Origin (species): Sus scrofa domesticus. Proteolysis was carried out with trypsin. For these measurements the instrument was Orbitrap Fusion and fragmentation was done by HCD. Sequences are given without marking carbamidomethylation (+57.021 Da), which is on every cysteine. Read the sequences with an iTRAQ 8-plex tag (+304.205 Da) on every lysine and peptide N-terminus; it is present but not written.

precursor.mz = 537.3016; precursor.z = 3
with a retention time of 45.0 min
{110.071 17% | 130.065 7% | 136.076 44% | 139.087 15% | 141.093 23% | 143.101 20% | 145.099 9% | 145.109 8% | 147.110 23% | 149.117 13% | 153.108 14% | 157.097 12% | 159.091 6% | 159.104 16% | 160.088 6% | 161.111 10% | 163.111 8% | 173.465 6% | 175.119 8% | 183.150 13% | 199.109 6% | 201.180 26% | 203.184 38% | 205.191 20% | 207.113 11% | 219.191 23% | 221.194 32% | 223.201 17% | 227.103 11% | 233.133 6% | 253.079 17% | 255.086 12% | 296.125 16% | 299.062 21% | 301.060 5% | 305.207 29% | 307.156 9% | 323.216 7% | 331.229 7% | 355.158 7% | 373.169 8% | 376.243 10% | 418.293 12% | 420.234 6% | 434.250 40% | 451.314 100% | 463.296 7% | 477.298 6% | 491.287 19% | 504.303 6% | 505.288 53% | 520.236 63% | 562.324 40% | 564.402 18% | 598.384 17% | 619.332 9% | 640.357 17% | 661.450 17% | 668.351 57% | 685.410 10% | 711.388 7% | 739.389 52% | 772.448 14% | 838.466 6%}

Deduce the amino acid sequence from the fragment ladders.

The neutral mass is 1608.883 Da for the 3+ precursor at m/z 537.3016.

y series, C-terminal residue first, counted from water plus a proton (19.018):
y1 451.314: +432.296 = K(+304.21)
y2 598.384: +147.070 = F
y3 685.410: +87.026 = S
y4 772.448: +87.038 = S
MH+ - last y ion: 837.44 = a gap, left open

b fragments, read from the N-terminus, starting with one proton (1.007):
b1 434.250: +433.243 = E with the terminal +304.21
b2 505.288: +71.038 = A
b3 668.351: +163.063 = Y
b4 739.389: +71.038 = A
b5 838.466: +99.077 = V

The match is EAYAVSSFK (calculated mass 1608.897 Da).

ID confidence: 0.99
Matched peaks: y1+ 451.314, b3+ 668.351, b2+ 505.288, b4+ 739.389, immonium Y 136.076, b1+ 434.250, a3+ 640.357, y2+ 598.384, y4+ 772.448, y3+ 685.410, b5+ 838.466, a2+ 477.298